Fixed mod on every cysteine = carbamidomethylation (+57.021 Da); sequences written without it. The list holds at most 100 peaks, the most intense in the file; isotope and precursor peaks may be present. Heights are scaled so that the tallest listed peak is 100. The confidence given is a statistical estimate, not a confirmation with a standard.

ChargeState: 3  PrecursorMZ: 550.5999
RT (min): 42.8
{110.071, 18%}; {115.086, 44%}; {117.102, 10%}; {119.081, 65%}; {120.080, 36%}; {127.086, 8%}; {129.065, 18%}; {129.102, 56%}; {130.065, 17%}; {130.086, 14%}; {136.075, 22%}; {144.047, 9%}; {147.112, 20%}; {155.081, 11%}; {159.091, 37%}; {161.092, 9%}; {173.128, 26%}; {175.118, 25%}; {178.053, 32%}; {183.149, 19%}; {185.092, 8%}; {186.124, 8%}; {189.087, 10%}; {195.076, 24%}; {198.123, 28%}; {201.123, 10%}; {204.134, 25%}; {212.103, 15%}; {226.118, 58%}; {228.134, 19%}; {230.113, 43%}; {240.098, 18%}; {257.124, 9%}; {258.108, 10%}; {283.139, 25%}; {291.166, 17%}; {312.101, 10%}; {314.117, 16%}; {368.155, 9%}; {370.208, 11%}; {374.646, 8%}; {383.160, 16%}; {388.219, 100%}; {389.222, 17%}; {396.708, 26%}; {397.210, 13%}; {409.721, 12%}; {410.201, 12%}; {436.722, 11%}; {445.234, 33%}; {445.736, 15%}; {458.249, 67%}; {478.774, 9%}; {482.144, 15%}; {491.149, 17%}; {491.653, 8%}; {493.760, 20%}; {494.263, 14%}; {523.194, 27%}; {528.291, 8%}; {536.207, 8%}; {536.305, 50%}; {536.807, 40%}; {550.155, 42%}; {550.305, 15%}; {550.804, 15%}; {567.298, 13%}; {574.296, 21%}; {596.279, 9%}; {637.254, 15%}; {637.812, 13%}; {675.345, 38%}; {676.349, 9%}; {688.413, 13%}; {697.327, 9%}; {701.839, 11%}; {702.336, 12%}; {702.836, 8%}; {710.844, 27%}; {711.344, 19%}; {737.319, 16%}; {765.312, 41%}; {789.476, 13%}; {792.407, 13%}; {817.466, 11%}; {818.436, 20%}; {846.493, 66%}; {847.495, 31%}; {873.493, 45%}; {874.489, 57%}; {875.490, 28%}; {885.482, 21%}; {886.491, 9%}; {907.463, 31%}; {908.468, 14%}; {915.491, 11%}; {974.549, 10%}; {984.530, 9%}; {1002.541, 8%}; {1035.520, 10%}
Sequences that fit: {"TQEQQQPLTWPSGK plus a sodium ion in place of a proton (+21.982 Da), site not determined": "90%"}
Precursor neutral mass: 1648.778 Da
Peak labels: 388.219 [y4], 129.102 [y1-18], 230.113 [b2], 765.312 [b6], 675.345 [y6], 159.091 [immonium W], 710.844 [y12^2], 204.134 [y2], 885.482 [y8], 574.296 [y5], 147.112 [y1], 711.344 [y12^2 isotope], 389.222 [y4 isotope], 291.166 [y3], 737.319 [a6], 212.103 [b2-18], 637.254 [b5], 130.086 [y1-17], 702.336 [y12-17^2], 701.839 [y12-18^2], 370.208 [y4-18], 886.491 [y8 isotope], 676.349 [y6 isotope], 186.124 [y2-18], 536.207 [internal QE(na)QQ], 702.836 [y12-17^2 isotope]

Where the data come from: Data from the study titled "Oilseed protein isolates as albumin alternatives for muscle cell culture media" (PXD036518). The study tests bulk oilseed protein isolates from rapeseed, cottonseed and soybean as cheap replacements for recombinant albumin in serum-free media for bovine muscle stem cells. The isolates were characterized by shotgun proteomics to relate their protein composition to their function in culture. The digestion used trypsin. Mass spectrometer Orbitrap Exploris 480, fragmentation HCD.